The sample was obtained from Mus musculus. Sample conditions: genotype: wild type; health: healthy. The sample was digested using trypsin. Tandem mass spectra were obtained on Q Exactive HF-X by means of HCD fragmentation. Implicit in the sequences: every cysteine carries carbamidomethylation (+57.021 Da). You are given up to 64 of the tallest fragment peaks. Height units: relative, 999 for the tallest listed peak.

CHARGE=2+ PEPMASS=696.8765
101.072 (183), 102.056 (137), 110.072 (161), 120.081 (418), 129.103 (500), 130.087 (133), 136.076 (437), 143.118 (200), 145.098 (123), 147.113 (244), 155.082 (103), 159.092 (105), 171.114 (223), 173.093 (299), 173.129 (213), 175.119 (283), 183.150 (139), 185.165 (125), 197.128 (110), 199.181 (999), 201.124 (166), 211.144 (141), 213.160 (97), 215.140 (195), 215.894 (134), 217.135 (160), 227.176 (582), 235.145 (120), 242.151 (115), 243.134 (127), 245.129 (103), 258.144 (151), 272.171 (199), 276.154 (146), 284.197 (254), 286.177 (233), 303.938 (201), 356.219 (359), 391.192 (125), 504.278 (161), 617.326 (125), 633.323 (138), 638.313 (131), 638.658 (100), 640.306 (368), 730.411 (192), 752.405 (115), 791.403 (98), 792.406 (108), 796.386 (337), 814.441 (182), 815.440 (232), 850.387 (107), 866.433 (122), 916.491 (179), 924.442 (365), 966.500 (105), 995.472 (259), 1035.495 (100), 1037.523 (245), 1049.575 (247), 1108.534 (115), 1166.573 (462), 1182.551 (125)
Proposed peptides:
* LIEIQYELTDR, almost certain, 99%
Modifications: none
Formula: C62H101N15O21
Share of listed intensity explained: 36%
Bonds covered: 8 of 10
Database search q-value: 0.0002
From protein: ARF GTPase-activating protein GIT2 (Git2, Q9JLQ2)
Protein's organism: Mus musculus
Observed mass: 1391.738 Da
Identified fragments: 199.181: a2, 227.176: b2, 1166.573: y9, 136.076: imm Y, 924.442: y7, 356.219: b3, 796.386: y6, 175.119: y1, 1037.523: y8, 101.072: imm Q, 504.278: y4, 633.323: y5, 102.056: imm E, 391.192: y3